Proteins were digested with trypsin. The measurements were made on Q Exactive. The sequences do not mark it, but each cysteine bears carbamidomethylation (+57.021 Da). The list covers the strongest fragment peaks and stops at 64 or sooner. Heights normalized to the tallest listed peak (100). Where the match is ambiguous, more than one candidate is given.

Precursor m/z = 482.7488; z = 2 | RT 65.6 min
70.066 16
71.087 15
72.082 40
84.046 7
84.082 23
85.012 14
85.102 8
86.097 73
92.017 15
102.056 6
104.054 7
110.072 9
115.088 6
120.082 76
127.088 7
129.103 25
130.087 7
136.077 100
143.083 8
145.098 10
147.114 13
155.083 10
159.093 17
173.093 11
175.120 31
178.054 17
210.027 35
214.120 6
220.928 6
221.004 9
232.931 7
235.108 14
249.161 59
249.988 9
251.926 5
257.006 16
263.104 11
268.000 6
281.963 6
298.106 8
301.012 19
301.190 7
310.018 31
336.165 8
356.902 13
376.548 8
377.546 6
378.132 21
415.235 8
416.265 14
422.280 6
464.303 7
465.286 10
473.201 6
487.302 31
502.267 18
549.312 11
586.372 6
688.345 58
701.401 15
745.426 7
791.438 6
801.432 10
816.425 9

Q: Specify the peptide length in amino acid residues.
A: Length: 8 residues.

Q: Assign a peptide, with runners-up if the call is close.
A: YLWSNGPK (prob. 99%)

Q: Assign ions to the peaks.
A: 147.114 -> y1 +K, 301.190 -> y3 +GP, 415.235 -> y4 +N, 502.267 -> y5 +S, 688.345 -> y6 +W, 801.432 -> y7 +L, 129.103 -> y1-H2O, 130.087 -> y1-NH3, 336.165 -> y6-NH3²⁺, 249.161 -> a2, 70.066 -> imm P, 84.082 -> imm K-NH3, 86.097 -> imm L/I, 136.077 -> imm Y, 159.093 -> imm W
Likely also present: FDDVAGIAR/2 at m/z 482.25, with 175.120 -> y1, 263.104 -> b2, 378.132 -> b3, 416.265 -> y4, 487.302 -> y5, 586.372 -> y6, 701.401 -> y7, 816.425 -> y8